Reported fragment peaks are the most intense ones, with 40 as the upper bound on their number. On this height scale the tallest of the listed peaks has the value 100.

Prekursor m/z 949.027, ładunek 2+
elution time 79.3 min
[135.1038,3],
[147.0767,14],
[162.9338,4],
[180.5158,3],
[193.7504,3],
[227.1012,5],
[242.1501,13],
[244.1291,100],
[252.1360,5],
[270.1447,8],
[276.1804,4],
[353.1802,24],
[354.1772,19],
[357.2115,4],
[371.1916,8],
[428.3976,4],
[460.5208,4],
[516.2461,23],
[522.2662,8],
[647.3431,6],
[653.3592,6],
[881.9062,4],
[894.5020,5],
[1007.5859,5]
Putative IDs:
1. [+42.0106]-NITYLPAGQSVLLQLPQ, probability 0.40
Annotated peaks: 147.0767 is y1; 227.1012 is y2-NH3; 242.1501 is a2; 244.1291 is y2; 252.1360 is b2-H2O; 270.1447 is b2; 353.1802 is b3-H2O; 354.1772 is internal PAGQ; 357.2115 is y3; 371.1916 is b3; 516.2461 is b4-H2O; 647.3431 is b5; 1007.5859 is y9-H2O

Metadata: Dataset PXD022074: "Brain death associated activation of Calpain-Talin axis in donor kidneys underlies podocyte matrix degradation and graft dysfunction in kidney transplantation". The sample was obtained from Homo sapiens. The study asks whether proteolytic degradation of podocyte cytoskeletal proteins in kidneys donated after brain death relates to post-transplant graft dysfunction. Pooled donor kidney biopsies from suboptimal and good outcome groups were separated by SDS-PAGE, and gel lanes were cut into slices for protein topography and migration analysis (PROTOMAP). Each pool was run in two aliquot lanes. The sample: run type: fraction series; material: kidney cortex biopsy, pooled; fraction: gel slice 17. Proteins were subjected to digestion with trypsin. The mass spectrometer used for acquisition was Q Exactive HF.